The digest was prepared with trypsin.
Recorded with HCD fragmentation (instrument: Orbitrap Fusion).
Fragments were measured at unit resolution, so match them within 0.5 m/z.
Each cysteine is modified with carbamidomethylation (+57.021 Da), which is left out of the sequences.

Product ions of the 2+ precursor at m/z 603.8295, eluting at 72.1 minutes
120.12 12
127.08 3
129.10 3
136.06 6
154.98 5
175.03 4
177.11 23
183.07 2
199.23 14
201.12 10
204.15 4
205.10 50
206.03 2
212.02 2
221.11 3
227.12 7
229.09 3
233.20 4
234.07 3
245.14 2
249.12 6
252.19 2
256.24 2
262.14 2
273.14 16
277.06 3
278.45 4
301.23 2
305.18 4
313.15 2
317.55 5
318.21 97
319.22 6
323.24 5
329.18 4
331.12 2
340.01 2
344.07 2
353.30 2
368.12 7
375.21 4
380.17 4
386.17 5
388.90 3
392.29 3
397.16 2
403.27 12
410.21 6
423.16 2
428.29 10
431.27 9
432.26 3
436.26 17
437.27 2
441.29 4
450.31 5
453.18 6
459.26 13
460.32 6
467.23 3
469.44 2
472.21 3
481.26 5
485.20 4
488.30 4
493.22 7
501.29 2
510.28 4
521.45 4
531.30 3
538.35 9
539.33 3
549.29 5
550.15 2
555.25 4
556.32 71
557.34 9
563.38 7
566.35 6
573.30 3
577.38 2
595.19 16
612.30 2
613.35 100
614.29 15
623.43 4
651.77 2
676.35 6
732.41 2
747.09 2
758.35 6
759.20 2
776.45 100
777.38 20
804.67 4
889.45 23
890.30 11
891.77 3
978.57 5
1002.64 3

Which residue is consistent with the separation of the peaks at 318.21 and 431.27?
A gap of 113.06 fits leucine or isoleucine (L/I), residue mass 113.08.

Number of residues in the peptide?
Length: 12 residues.

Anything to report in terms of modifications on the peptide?
No, there is none to report.

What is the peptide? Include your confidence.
{"GFLLYGPPGTGK": "99%"}

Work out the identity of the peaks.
[(613.35, "y7"), (776.45, "y8"), (318.21, "b3"), (556.32, "y6"), (205.10, "b2"), (177.11, "a2"), (889.45, "y9"), (777.38, "y8 M+1"), (436.26, "y9-H2O^2"), (614.29, "y7 M+1"), (459.26, "y5"), (120.12, "immonium F"), (403.27, "a4"), (890.30, "y9 M+1"), (538.35, "y6-H2O"), (557.34, "y6 M+1"), (431.27, "b4"), (136.06, "immonium Y"), (758.35, "y8-H2O"), (204.15, "y2"), (305.18, "y3"), (441.29, "y5-H2O"), (432.26, "b4 M+1"), (129.10, "y1-H2O"), (1002.64, "y10"), (759.20, "y8-H2O M+1")]

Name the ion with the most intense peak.
You are looking at y7 at m/z 613.35, which corresponds to the last 7 residues (GPPGTGK), charge 1+.

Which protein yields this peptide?
CDC48 family AAA ATPase (HKX05_11800, A0A7Y7URY0, Sphingomonas sanguinis), residues 512 to 523 (other genes whose proteins hold it: 6).

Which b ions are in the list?
b2, b3 and b4.